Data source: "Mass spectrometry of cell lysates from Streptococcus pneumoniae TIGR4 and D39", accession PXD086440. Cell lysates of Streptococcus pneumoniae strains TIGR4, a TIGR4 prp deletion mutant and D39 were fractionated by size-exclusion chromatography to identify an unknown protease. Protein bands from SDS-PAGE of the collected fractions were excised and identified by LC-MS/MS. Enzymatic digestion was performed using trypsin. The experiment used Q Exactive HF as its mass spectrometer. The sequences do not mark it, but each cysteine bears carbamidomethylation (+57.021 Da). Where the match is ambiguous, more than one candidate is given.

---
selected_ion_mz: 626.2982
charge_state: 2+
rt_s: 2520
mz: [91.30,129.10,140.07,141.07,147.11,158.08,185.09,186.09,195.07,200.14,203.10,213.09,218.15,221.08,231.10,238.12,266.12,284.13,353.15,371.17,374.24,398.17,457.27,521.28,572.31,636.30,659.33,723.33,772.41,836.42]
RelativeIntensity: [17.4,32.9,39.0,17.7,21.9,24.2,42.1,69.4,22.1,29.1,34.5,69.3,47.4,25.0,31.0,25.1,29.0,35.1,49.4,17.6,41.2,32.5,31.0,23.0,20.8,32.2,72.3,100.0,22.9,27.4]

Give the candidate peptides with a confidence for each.
ETANLSDM[Oxidation]GVAK 99%

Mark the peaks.
y1 147.11, y2 218.15, y4 374.24, y5 521.28, y6 636.30, y7 723.33, y8 836.42, b2 231.10, y1-H2O 129.10, y2-H2O 200.14, y5-CH4SO 457.27, y7-CH4SO 659.33, y8-CH4SO 772.41, b2-H2O 213.09, b3-H2O 284.13, b4-H2O 398.17, a2 203.10, int AN 186.09

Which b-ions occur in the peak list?
b2.

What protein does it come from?
UPF0210 protein SP_0239 (SP_0239, Q97ST4, Streptococcus pneumoniae), residues 170 to 181.

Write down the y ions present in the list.
y1, y2, y4, y5, y6, y7 and y8.

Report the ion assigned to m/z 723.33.
m/z 723.33 is due to y7, that is, the last 7 residues (SDMGVAK), charge 1+.